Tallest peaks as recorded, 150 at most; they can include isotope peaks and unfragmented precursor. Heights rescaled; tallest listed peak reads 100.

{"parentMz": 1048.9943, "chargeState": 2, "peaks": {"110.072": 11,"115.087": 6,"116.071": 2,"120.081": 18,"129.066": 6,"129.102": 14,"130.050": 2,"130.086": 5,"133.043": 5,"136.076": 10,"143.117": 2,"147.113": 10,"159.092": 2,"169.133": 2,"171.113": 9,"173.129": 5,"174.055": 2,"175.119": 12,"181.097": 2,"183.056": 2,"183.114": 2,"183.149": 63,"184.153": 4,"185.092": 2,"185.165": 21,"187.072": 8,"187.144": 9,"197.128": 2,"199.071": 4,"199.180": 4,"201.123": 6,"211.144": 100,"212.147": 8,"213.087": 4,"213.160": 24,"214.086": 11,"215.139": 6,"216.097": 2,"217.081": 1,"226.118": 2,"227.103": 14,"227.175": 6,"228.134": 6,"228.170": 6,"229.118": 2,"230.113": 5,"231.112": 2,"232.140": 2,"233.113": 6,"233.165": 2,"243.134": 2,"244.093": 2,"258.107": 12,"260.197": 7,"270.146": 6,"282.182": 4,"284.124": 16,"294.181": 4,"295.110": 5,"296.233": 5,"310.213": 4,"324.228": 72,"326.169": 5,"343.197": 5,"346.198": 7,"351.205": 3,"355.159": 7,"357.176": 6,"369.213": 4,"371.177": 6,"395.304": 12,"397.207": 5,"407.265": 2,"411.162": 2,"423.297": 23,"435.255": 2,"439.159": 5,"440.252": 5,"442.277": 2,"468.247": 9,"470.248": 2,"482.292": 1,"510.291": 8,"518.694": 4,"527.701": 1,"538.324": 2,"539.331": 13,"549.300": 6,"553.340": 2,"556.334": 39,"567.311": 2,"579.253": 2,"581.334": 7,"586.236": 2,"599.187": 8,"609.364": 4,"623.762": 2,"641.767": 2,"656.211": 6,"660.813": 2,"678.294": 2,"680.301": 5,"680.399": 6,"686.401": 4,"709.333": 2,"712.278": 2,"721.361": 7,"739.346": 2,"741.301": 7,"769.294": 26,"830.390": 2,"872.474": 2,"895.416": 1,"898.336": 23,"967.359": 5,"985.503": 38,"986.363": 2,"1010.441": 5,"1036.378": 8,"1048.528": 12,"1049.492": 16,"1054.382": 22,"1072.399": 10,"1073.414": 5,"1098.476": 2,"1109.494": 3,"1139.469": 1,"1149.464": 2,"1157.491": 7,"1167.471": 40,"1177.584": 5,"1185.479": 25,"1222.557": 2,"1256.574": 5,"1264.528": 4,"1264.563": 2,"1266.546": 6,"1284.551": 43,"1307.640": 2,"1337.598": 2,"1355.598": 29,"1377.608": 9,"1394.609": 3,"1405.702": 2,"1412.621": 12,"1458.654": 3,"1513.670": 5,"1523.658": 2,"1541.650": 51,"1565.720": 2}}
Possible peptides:
  GEDHC[Carbamidomethyl]GIESSIVAGEPLLVD (confident, 99%)
Mods: carbamidomethylation on C5
Molecular formula: C88H141N23O34S
Calculated monoisotopic mass: 2095.9732 Da
Precursor error: +0.4 ppm
Share of listed intensity explained: 44%
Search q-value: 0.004
Neutral mass: 2095.974 Da
Order not fixed by the main ion series: G1-E2, D3-H4, P16-L17, V19-D20
Labelled peaks:
- imm H, 110.072
- imm C(cam), 133.043
- b2, 187.072
- internal VAG, 228.134
- y2, 233.113
- internal AGE, 258.107
- internal GEP, 284.124
- internal PLL, 324.228
- y3, 346.198
- internal AGEP, 355.159
- internal VAGE, 357.176
- internal GEPL, 397.207
- a4, 411.162
- internal PLLV, 423.297
- b4, 439.159
- b10-H2O^2, 527.701
- y5-H2O, 538.324
- y5, 556.334
- b5, 599.187
- b6, 656.211
- b13^2, 678.294
- a7, 741.301
- b7, 769.294
- b8, 898.336
- b9-H2O, 967.359
- b10-H2O, 1054.382
- b10, 1072.399
- b10 isotope, 1073.414
- a11, 1157.491
- b11-H2O, 1167.471
- b11, 1185.479
- a12, 1256.574
- b12-H2O, 1266.546
- b12, 1284.551
- b13, 1355.598
- b14-H2O, 1394.609
- b14, 1412.621
- a15, 1513.670
- b15-H2O, 1523.658
- b15, 1541.650

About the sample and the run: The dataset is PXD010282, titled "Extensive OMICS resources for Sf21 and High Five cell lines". Species in the dataset: Spodoptera frugiperda and Trichoplusia ni. Sample conditions: strain: Sf21; material: cells; extract: tryptic peptides, high pH reversed-phase prefractionated; method: MaxQuant Andromeda peak list, HCD FTMS. Cleavage enzyme: trypsin. These are deconvoluted peaks, so an ion of higher charge, the precursor included, can appear at its 1+ m/z.